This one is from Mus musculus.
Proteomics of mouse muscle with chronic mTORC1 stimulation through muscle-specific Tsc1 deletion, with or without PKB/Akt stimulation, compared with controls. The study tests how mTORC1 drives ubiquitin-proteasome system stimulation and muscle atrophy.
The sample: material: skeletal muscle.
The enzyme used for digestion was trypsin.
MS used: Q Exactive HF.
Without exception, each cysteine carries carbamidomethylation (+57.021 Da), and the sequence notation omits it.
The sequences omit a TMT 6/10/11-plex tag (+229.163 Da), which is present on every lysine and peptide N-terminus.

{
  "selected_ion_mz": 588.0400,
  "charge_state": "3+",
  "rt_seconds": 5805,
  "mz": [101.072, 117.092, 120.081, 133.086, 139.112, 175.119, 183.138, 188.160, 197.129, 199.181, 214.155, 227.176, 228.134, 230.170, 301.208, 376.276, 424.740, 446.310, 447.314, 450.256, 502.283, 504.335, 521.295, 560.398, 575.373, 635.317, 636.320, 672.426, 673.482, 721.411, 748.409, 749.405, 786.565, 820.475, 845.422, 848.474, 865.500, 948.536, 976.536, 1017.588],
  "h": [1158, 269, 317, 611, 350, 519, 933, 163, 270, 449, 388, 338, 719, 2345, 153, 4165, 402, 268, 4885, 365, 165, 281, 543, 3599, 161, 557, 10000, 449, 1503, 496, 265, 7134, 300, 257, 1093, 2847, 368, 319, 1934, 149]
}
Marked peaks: 376.276 is y1, 447.314 is y2, 560.398 is y3, 673.482 is y4, 786.565 is y5, 450.256 is b2, 521.295 is b3, 636.320 is b4, 749.405 is b5, 848.474 is b6, 976.536 is b7, 721.411 is a5, 820.475 is a6, 948.536 is a7, 199.181 is internal-LL-CO, 227.176 is internal-LL, 228.134 is internal-VQ, 101.072 is imm(Q), 230.170 is whole tag
Candidate sequences:
* GYADIVQLLLAK (confidence 90%)
Modified residues: only the fixed ones; Molecular formula: C77[13C]8H142N16[15N]2O21; Calculated monoisotopic mass: 1761.0806 Da; Share of listed intensity explained: 84%; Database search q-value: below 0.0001; Source protein: Osteoclast-stimulating factor 1 (Ostf1, Q62422); Order taken from the database: G1-Y2